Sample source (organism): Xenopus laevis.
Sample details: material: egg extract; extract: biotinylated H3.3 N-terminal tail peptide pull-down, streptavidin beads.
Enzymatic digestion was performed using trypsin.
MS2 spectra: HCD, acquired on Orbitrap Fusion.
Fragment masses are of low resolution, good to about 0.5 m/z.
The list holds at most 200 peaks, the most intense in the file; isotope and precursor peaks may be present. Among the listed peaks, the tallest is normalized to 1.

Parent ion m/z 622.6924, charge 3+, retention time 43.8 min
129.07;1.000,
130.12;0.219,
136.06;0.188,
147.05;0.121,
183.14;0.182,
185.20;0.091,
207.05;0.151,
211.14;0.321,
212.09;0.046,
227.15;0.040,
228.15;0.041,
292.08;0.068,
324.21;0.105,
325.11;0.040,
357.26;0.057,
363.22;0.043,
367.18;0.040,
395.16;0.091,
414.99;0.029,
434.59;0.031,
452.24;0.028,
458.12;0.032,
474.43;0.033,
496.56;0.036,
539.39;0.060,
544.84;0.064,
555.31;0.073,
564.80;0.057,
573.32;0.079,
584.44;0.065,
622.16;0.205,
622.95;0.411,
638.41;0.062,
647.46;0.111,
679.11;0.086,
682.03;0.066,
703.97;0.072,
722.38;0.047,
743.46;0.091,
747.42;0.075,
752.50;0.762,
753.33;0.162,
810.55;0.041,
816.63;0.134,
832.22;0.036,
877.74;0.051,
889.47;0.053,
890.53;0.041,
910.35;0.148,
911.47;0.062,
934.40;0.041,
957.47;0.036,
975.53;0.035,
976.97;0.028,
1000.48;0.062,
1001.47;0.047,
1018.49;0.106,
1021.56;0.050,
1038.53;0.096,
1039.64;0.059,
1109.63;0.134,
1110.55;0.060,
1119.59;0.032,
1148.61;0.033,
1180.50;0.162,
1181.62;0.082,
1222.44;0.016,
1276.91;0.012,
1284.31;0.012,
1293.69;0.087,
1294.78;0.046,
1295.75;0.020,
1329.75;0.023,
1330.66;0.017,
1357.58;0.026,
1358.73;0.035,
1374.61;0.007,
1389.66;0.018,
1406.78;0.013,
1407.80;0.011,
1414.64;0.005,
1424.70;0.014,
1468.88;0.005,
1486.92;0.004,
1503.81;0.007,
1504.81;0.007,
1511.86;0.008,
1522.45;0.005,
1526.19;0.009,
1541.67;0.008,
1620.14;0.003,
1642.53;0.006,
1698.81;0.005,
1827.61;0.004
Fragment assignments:
129.07,y(1)-H2O
752.50,y(13)(2+)
136.06,Imm-Y
1180.50,y(10)
207.05,a(2)
910.35,y(7)
1109.63,y(9)
816.63,y(14)(2+)
147.05,y(1)
647.46,y(11)(2+)
1038.53,y(8)
743.46,y(13)-H2O(2+)
1293.69,y(11)
1181.62,y(10)+i
573.32,b(5)
747.42,y(6)
703.97,y(12)(2+)
682.03,b(12)(2+)
911.47,y(7)+i
638.41,y(11)-H2O(2+)
1110.55,y(9)+i
1039.64,y(8)+i
357.26,y(3)
1021.56,y(8)-NH3
1294.78,y(11)+i
363.22,b(3)
1119.59,b(10)
414.99,b(8)(2+)
1406.78,y(12)
1407.80,y(12)+i
1504.81,y(13)+i
1503.81,y(13)
Match: AYKPLIAAQYSRFPIK
Probability: 99%
Molecular formula: C90H140N22O21
Mass error: -0.5 ppm
Share of listed intensity explained: 54%
Bonds covered: 12 of 15
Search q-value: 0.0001
Observed mass: 1865.055 Da